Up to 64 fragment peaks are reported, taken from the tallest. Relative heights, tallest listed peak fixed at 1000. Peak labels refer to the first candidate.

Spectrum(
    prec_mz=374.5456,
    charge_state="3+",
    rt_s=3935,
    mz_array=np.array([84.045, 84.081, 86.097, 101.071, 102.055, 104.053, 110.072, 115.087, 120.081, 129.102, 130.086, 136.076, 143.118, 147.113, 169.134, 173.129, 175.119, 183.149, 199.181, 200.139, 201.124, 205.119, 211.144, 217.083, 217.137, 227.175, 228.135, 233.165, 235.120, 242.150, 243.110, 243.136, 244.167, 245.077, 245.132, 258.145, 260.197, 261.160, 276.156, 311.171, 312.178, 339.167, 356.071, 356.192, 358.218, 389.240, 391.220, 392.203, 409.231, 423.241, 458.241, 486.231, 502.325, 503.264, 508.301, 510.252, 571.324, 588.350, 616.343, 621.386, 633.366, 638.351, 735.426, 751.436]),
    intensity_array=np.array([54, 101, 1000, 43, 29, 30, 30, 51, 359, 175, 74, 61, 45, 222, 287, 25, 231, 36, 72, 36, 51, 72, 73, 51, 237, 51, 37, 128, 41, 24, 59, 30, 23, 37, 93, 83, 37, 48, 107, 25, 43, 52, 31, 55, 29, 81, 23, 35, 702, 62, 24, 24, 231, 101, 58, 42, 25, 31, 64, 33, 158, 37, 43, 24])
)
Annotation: 84.081 is immonium K-NH3, 86.097 is immonium L/I, 115.087 is a2+, 120.081 is immonium F, 129.102 is y1-H2O+, 130.086 is y1-NH3+, 147.113 is y1+, 311.171 is y5-NH3++, 510.252 is y4+, 638.351 is y5+, 751.436 is y6+
Interpretation: AADLIKDFTK (high, 90%)
Modifications: none
Chemical formula: C51H84N12O16
Calculated monoisotopic mass: 1120.6128 Da
Explained intensity: 34%
Cleavages seen: 4 of 9
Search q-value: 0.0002
From protein: Terminal nucleotidyltransferase 4B (TENT4B, Q8NDF8)
Location: 243-252
Organism: Homo sapiens
Observed mass: 1120.615 Da
Order taken from the database: A1-L4, D7-T9

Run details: The sample material stems from Homo sapiens. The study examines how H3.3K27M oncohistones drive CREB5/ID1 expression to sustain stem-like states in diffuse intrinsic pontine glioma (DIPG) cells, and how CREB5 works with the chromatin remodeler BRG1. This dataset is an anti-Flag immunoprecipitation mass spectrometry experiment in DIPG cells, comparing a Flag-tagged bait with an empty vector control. Protease for the digest: trypsin. Acquired on Q Exactive HF with HCD.